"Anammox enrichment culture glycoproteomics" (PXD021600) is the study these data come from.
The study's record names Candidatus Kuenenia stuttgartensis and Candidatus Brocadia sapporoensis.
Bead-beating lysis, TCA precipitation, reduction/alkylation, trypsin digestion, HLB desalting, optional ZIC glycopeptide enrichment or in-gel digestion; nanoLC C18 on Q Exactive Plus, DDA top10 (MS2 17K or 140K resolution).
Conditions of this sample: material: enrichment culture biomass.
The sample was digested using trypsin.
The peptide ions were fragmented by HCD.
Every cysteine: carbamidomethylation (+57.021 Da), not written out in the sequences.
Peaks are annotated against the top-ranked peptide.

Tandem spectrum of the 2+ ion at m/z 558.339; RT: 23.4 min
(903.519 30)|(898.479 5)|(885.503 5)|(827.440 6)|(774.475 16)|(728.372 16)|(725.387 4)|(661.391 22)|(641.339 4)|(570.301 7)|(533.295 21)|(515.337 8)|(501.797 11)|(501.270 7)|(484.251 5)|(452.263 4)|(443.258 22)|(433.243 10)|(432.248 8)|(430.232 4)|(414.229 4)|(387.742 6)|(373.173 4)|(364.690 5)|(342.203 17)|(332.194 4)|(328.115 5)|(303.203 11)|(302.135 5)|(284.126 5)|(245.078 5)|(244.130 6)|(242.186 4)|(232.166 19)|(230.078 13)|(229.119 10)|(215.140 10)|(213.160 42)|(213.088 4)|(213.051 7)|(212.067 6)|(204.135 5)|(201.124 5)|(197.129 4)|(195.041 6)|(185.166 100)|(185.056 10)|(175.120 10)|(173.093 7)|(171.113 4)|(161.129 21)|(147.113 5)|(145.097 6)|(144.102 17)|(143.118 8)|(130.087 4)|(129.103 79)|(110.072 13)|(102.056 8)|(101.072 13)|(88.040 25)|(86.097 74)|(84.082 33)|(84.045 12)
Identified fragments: -
Best match: none found